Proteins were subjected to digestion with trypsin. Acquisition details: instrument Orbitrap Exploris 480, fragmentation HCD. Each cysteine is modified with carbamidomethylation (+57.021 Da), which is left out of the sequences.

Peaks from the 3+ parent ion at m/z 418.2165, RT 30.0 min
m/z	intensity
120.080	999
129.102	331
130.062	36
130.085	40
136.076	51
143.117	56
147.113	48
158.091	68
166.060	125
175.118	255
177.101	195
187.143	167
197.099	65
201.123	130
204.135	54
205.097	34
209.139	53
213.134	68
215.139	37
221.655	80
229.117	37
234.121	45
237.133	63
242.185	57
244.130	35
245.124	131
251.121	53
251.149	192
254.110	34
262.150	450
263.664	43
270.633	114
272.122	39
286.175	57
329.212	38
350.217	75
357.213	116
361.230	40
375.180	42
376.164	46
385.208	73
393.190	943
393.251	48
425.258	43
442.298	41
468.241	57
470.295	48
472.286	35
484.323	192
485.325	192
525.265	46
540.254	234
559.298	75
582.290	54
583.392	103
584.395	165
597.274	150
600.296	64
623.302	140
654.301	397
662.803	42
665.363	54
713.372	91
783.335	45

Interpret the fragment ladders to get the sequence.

Precursor (3+) at m/z 418.2165: neutral mass 1251.628 Da.

y series, C-terminal end first, starting from the mass of water plus a proton (19.018):
y1 175.118: +156.100 = R
y2 262.150: +87.032 = S
y3 393.190: +131.040 = M
y4 540.254: +147.064 = F
y5 597.274: +57.020 = G
y6 654.301: +57.027 = G
y7 783.335: +129.034 = E
Between the last y ion and the whole peptide (MH+): 469.30 = residues left unassigned

Take a proton (1.007) as the start and read the b series from the N-terminus:
b2 242.185: +241.178 = a gap consistent with K + L/I
b3 357.213: +115.028 = D
b4 470.295: +113.082 = L/I

Together the steps give [241.178]DLEGGFMSR, with each open stretch written as its mass. Any L could be I.

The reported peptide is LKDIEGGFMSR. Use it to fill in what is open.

LK weighs 241.179, for the gap of 241.178.
Its calculated mass is 1251.628 Da, and the precursor gives 1251.628.

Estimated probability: 0.98
Annotated peaks:
imm. F	120.080
y3	393.190
y2	262.150
y6	654.301
y1	175.118
y4	540.254
internal GF-CO	177.101
y5	597.274
y2-NH3	245.124
internal DI-CO	201.123
b3	357.213
y4²⁺	270.633
y1-NH3	158.091
y3²⁺	197.099
b2	242.185
b4	470.295
y3-NH3	376.164
y7	783.335
y3-H2O	375.180
a4	442.298
internal DI	229.117
internal KD	244.130
internal GF	205.097